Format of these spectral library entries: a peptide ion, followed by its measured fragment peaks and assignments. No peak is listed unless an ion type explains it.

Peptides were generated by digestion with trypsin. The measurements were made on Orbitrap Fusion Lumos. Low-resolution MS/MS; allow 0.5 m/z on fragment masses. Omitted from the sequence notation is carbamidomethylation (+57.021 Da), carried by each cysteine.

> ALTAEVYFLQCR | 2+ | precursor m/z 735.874
120.2 13 [imm. F]; 136.1 100 [imm. Y]; 157.0 25 [y1-H2O+ or a2+]; 175.2 13 [y1+]; 185.1 22 [b2+]; 268.1 10 [b3-H2O+]; 286.2 13 [b3+]; 357.1 23 [b4+]; 463.2 12 [y3+]; 486.2 12 [b5+];
576.2 28 [y4+]; 723.3 47 [y5+]; 726.8 13 [p-H2O++]; 886.4 64 [y6+]; 985.5 13 [y7+]
Probability: 99%

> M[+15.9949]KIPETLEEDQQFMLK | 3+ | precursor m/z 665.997
120.1 69 [imm. F]; 129.1 61 [y1-H2O+]; 147.1 69 [y1+]; 244.1 18 [b4++]; 260.2 40 [y2+]; 276.1 68 [b2+]; 389.2 100 [b3+]; 390.2 37 [b3+ 13C]; 391.2 45 [y3+]; 520.1 23 [y8++];
538.2 54 [y4+]; 615.2 20 [b5+]; 794.4 19 [y6+]; 829.5 43 [b7+]; 830.5 29 [b7+ 13C]
Probability: 99%

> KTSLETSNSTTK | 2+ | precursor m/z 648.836
129.1 100 [y1-H2O+]; 147.0 10 [y1+]; 213.2 12 [b2-NH3+]; 230.1 22 [b2+]; 248.1 32 [y2+]; 430.2 7 [b4+]; 436.1 7 [y4+]; 550.2 9 [y5+]; 620.2 6 [y6-NH3+]; 637.2 17 [y6+];
639.9 39 [p-H2O++]; 660.4 4 [b6+]; 738.3 45 [y7+]; 861.4 5 [b8+]; 867.3 45 [y8+]; 1132.4 4 [b11-H2O+]
Probability: 99%